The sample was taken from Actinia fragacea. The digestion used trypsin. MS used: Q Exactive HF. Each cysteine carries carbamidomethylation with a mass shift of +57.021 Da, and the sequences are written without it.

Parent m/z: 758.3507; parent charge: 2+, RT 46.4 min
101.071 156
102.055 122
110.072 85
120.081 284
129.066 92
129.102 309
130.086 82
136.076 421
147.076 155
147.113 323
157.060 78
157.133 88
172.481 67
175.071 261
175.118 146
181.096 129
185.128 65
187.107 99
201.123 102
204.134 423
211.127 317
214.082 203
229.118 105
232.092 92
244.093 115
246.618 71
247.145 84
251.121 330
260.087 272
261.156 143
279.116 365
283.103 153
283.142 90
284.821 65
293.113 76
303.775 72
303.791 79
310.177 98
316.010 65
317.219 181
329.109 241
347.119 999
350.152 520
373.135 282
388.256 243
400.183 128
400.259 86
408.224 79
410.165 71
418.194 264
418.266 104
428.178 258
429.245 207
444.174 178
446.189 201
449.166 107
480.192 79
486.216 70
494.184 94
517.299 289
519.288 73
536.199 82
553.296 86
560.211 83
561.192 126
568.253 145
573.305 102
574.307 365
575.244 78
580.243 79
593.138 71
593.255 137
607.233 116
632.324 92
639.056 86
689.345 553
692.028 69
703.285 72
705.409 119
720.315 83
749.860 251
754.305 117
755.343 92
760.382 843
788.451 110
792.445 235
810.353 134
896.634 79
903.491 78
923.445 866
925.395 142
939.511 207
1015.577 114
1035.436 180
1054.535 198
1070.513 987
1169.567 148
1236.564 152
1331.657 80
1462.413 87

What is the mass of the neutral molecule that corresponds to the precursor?
1514.687 Da; that is (m/z − 1.00728) times 2.

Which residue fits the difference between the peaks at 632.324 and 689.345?
The gap equals 57.021 and corresponds to glycine (G), which has a residue mass of 57.021.

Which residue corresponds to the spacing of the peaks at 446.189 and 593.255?
The gap is 147.066, which matches phenylalanine (F), residue mass 147.068.

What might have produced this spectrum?
SSGDVFYAGDEAIGK
Match confidence: 99%

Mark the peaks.
| m/z | ion |
|---|---|
| 147.113 | y1+ |
| 204.134 | y2+ |
| 317.219 | y3+ |
| 388.256 | y4+ |
| 517.299 | y5+ |
| 632.324 | y6+ |
| 689.345 | y7+ |
| 760.382 | y8+ |
| 923.445 | y9+ |
| 1070.513 | y10+ |
| 175.071 | b2+ |
| 232.092 | b3+ |
| 347.119 | b4+ |
| 446.189 | b5+ |
| 593.255 | b6+ |
| 129.102 | y1-H2O+ |
| 130.086 | y1-NH3+ |
| 187.107 | y2-NH3+ |
| 157.060 | b2-H2O+ |
| 214.082 | b3-H2O+ |
| 329.109 | b4-H2O+ |
| 428.178 | b5-H2O+ |
| 575.244 | b6-H2O+ |
| 147.076 | a2+ |
| 418.194 | a5+ |
| 101.071 | AG-CO internal |
| 129.066 | AG internal |
| 157.133 | AI-CO internal |
| 185.128 | AI internal |
| 244.093 | AGD internal |
| 247.145 | VF internal |
| 260.087 | SGD internal |
| 373.135 | AGDE internal |
| 102.055 | imm(E) |
| 120.081 | imm(F) |
| 136.076 | imm(Y) |
Another precursor seems to contribute: QGNYDFSSTVGTIK (2+), giving y4+ 418.266, y7+ 705.409, y8+ 792.445, y9+ 939.511, y10+ 1054.535